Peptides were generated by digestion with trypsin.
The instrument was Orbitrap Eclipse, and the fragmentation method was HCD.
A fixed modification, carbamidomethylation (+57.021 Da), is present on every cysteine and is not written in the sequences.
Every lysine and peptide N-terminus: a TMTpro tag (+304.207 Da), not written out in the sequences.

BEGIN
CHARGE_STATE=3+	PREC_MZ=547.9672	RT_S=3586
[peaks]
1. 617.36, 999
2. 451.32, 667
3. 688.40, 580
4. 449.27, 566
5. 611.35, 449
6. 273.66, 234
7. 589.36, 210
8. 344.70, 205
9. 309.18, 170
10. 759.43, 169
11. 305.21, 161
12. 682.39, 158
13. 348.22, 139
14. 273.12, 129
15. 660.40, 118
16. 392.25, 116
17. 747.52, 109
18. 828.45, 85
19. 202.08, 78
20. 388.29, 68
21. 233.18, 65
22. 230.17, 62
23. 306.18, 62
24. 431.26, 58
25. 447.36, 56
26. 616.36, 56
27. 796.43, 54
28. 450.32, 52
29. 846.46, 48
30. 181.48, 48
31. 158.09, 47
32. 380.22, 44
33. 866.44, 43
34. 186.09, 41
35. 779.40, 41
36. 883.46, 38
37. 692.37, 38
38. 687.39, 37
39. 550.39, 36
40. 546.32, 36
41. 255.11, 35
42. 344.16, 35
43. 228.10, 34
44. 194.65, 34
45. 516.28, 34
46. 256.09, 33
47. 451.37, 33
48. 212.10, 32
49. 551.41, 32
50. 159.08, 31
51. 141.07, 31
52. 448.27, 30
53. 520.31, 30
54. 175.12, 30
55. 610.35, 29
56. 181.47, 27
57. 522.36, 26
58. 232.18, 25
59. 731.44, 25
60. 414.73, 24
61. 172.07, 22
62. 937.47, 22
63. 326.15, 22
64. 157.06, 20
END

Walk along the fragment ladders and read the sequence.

The precursor m/z of 547.9672 at charge 3+ translates to a neutral mass of 1640.880 Da.

The y series goes from the C-terminus, and its starting value is water plus a proton (19.018):
y1 451.32: +432.30 = K(+304.21)
y2 611.35: +160.03 = C(+57.02)
y3 682.39: +71.04 = A
y4 796.43: +114.04 = N
y5 883.46: +87.03 = S
Interval from the last y ion to the full peptide (MH+): 758.43 = an unassigned stretch

b series, read from the N-terminus, beginning at a proton (1.007):
b1 392.25: +391.24 = S with the terminal +304.21
b2 449.27: +57.02 = G
b3 546.32: +97.05 = P
b4 617.36: +71.04 = A
b5 688.40: +71.04 = A
b6 759.43: +71.03 = A
b7 846.46: +87.03 = S

Result: SGPAAASNACK, 1640.880 Da (calculated).

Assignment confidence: confident, 99%
Peak assignments: 141.07 AS-H2O internal, 158.09 NA-CO internal, 159.08 AS internal, 186.09 NA internal, 202.08 SN internal, 255.11 ASN-H2O internal, 273.12 ASN internal, 305.21 intact tag, 306.18 y2++, 344.16 AASN internal, 392.25 b1+, 431.26 b2-H2O+, 449.27 b2+, 451.32 y1+, 546.32 b3+, 589.36 a4+, 611.35 y2+, 617.36 b4+, 660.40 a5+, 682.39 y3+, 688.40 b5+, 731.44 a6+, 759.43 b6+, 779.40 y4-NH3+, 796.43 y4+, 828.45 b7-H2O+, 846.46 b7+, 866.44 y5-NH3+, 883.46 y5+, 937.47 y6-NH3+